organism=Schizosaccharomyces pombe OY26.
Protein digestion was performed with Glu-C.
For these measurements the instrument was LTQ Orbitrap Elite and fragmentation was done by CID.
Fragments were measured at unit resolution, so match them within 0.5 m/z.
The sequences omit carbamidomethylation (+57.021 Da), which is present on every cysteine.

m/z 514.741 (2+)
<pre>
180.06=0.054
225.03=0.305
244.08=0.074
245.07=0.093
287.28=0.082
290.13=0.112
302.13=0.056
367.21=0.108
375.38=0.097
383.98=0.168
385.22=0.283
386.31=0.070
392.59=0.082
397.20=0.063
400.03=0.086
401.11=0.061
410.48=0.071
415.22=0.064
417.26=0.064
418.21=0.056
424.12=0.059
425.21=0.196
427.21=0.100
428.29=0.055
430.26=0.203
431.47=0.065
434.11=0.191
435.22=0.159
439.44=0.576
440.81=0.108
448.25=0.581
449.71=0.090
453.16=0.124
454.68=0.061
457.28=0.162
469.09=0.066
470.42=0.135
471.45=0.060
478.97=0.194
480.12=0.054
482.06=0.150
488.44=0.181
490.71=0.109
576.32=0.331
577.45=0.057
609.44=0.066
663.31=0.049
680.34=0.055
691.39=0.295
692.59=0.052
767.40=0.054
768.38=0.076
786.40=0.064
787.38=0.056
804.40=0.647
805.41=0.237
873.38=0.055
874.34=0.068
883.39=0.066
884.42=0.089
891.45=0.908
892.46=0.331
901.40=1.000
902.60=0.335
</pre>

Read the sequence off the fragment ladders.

A precursor at m/z 514.741 with charge 2+ means a neutral mass of 1027.467 Da.

y series, reading in from the C-terminus, initial value water plus a proton (19.018):
y ion 576.32: +557.30 = an open gap
y ion 691.39: +115.07 = D
y ion 804.40: +113.01 = L/I
y ion 891.45: +87.05 = S
The whole peptide (MH+) lies 137.02 above the last y ion, matching H

Stepping through the b ions from the N-terminus, beginning from a proton (1.007):
b2 225.03: +224.02 = maybe H + S; order not shown
b4 453.16: +228.13 = maybe D + L/I, or E + V, or M + P, or N + N; order not shown
b5 609.44: +156.28 = R
b6 680.34: +70.90 = A
b7 767.40: +87.06 = S
From the final b ion to the whole peptide (MH+ minus water): 243.06 = maybe D + K/Q, or E + N, or G + W, or R + S; order not shown

What the steps support is HSLDRAS[gap 243.06]; they leave the rest open. Mass does not tell L from I, so L stands for either.

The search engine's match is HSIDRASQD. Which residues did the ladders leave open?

243.06: QD, 243.086 by calculation
Its calculated mass is 1027.468 Da, and the precursor gives 1027.467.

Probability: 99%
Interpreted peaks: y8 891.45, y7 804.40, b8²⁺ 448.25, y5 576.32, y8 13C 892.46, b2 225.03, y6 691.39, y7 13C 805.41, a4 425.21, b4 453.16, y2-NH3 245.07, y2-H2O 244.08, y8-NH3 874.34, b5 609.44, y7-H2O 786.40, y5 13C 577.45, b6 680.34, y8-H2O 873.38, b7 767.40, b6-NH3 663.31